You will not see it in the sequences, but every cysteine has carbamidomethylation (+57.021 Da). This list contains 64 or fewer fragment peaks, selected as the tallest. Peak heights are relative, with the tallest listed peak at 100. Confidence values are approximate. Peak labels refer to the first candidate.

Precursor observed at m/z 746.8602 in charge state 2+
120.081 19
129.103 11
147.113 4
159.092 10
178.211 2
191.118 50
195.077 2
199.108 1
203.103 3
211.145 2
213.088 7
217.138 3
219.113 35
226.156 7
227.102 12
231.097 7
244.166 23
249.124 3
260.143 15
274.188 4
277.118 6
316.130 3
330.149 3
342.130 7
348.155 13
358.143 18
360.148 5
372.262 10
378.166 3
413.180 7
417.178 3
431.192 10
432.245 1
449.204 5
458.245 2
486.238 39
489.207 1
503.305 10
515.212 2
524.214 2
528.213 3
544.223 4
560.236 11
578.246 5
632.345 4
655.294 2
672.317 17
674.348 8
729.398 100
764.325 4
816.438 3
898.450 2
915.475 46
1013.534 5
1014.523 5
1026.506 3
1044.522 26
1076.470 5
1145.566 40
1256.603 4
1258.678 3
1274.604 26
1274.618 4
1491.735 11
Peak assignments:
120.081  imm(F)
129.103  y1-H2O
147.113  y1
159.092  imm(W)
191.118  a2
199.108  int. PE-CO
203.103  int. ET-CO
213.088  int. ET-H2O
219.113  b2
226.156  y2-H2O
227.102  int. PE
231.097  int. ET
244.166  y2
249.124  int. FE-CO
260.143  int. MK
277.118  int. FE
316.130  int. EW
330.149  b3-H2O
348.155  b3
358.143  int. PEM
372.262  y3
378.166  int. FET
413.180  int. EWP
417.178  int. TEW
431.192  b4-H2O
449.204  b4
458.245  y7²⁺
486.238  int. PEMK
503.305  y4
544.223  int. WPEM
560.236  b5-H2O
578.246  b5
632.345  y5
729.398  y6
764.325  b6
898.450  y7-NH3
915.475  y7
1026.506  y8-H2O
1044.522  y8
1145.566  y9
1256.603  y10-H2O
1274.604  y10
Peptide: AFETEWPEMKPK
Conf.: 99%
Not ruled out: n/a
Modified residues: none | Monoisotopic mass: 1491.7068 Da | Matched intensity: 86% | Neutral mass: 1491.706 Da | Termini: one end was not made by the enzyme

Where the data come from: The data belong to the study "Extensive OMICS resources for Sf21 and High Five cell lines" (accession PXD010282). The study's record names Spodoptera frugiperda and Trichoplusia ni. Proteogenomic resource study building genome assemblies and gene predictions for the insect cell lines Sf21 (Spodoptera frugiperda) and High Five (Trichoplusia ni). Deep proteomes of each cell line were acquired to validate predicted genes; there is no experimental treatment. Recorded for this sample: strain: High Five; material: cells; extract: tryptic peptides, high pH reversed-phase prefractionated; method: MaxQuant Andromeda peak list, HCD FTMS. Enzyme: trypsin. Fragment peaks have been charge-reduced to 1+ wherever their charge could be determined.